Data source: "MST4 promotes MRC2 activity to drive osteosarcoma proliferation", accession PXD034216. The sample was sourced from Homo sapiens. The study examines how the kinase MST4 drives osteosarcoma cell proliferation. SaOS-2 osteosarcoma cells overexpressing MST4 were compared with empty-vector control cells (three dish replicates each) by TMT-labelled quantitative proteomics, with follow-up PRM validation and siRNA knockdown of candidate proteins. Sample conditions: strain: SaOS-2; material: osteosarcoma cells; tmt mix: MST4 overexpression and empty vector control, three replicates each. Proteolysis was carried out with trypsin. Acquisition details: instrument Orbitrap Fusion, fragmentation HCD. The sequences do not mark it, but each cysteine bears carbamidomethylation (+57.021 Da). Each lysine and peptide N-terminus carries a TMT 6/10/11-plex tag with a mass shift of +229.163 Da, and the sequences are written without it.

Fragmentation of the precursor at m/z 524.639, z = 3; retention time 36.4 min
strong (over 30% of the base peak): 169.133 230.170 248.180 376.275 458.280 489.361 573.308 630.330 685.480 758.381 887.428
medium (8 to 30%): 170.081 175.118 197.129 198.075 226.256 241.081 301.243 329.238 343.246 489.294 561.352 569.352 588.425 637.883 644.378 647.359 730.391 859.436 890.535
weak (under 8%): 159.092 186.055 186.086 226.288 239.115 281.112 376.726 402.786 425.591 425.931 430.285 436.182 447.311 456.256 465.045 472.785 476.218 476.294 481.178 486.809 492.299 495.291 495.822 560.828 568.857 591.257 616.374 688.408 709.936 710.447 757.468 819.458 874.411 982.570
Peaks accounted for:
- y2, 489.361
- y1, 376.275
- whole tag, 230.170
- b3, 573.308
- y4, 685.480
- PV-28 internal, 169.133
- b2, 458.280
- b5, 758.381
- b4, 630.330
- b6, 887.428
- y3, 588.425
- b1, 329.238
- PV internal, 197.129
- a5, 730.391
- a6, 859.436
- y4^2+, 343.246
- a1, 301.243
- a2, 430.285
- y7-17, 982.570
- GQ internal, 186.086
Likeliest peptide: VEN[Deamidated]GQEPVIK
Probability correct: 99%
Backbone bonds with an ion: 9 of 9
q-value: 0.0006